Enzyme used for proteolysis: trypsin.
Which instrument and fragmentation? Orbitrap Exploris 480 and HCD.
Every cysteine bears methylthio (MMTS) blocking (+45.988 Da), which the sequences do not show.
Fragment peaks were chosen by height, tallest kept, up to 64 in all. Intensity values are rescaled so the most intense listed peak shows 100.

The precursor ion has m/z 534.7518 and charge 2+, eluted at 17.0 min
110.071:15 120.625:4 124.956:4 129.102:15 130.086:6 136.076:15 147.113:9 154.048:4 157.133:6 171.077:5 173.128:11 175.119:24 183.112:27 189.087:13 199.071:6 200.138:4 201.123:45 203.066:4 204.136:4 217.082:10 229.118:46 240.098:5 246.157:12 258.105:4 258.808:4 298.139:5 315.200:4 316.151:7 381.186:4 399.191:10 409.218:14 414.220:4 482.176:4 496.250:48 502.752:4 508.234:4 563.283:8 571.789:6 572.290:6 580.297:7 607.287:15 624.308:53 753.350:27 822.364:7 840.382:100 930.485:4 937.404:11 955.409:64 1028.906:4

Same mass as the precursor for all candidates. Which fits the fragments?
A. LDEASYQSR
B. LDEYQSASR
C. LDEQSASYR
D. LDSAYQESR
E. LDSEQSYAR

The answer is E, LDSEQSYAR. Counting the matched b and y ions gives 4 for A, 4 for B, 5 for C, 6 for D and 10 for E.

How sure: 99%
Annotated peaks: immonium Y 136.076 | y1 175.119 | int SE-CO 189.087 | int SE-H2O 199.071 | a2 201.123 | int DS 203.066 | int SE 217.082 | b2 229.118 | int EQ-H2O 240.098 | y2 246.157 | int EQ 258.105 | b3-H2O 298.139 | b3 316.151 | y3 409.218 | y4 496.250 | y5-NH3 607.287 | y5 624.308 | y6 753.350 | y7-H2O 822.364 | y7 840.382 | y8-H2O 937.404 | y8 955.409